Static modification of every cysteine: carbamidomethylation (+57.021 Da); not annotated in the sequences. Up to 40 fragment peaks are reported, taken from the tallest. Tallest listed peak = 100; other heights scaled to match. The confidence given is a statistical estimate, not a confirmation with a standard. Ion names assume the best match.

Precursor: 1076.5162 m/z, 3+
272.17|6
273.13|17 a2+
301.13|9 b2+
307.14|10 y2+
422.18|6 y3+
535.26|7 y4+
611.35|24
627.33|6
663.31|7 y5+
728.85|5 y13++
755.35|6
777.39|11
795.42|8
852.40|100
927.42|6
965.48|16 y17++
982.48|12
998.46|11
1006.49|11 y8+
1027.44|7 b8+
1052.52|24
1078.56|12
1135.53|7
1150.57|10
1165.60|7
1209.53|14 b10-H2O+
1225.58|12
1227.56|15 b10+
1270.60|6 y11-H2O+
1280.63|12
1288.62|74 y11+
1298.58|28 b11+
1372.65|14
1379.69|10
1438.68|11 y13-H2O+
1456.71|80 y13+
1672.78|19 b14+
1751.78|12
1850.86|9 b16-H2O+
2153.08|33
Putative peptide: NWPEEHYATVALNFVPAPGQTELQLDCK, probability 90%
Modified residues: only the fixed ones; Formula: C145H215N37O45S; Matched intensity: 51%; Bond coverage: 12 of 27; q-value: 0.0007; Neutral mass: 3226.527 Da; Residues whose order the peaks leave open: N1-W2, P3-A8, T9-V10, L12-F14, P16-A17, P18-Q20, T21-L23, C27-K28

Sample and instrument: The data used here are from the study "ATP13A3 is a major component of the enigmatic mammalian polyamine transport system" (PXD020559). The sample under study is from Cricetulus griseus. Conditions of this sample: strain: CHO cells; material: cells; extract: membrane fraction. Digested with trypsin. Instrument of acquisition: Q Exactive HF. The peak lists were processed by MaxQuant, which moves fragments of known charge to their 1+ m/z.